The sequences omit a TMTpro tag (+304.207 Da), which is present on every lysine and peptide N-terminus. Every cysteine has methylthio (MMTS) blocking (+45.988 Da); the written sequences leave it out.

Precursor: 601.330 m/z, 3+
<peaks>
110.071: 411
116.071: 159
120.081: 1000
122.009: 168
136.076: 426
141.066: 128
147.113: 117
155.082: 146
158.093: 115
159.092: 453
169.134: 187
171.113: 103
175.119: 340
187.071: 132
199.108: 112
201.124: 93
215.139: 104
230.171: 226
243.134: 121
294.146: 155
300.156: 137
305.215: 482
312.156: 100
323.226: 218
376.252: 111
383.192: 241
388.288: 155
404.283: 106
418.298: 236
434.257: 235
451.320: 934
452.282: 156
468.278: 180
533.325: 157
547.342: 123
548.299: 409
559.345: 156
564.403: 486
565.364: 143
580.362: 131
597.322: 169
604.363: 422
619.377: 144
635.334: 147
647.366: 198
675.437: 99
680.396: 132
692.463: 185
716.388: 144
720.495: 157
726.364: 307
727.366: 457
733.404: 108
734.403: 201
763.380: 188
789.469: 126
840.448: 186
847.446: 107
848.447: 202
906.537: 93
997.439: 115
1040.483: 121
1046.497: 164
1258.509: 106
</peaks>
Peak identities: 305.215 tag ion, 434.257 b1, 451.320 y1, 548.299 b2, 564.403 y2, 619.377 a3, 647.366 b3, 675.437 y3-NH3, 692.463 y3, 716.388 b4-H2O, 734.403 b4, 848.447 b5, 997.439 b6
ID: ENVSNCIQLK - 99%
Modified residues: only the fixed ones; Formula: C64[13C]14H134N16[15N]4O23S2; Theoretical neutral mass: 1800.9723 Da; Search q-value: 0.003; Protein: Malignant T-cell-amplified sequence 1 (MCTS1, Q9ULC4); Residues: 9-18; Precursor neutral mass: 1800.968 Da; Order taken from the database: none

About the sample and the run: Source species: Homo sapiens. Recorded for this sample: strain: LNCaP; material: nuclear lysate. Enzymatic digestion was performed using trypsin. Acquisition details: instrument Orbitrap Exploris 480, fragmentation HCD.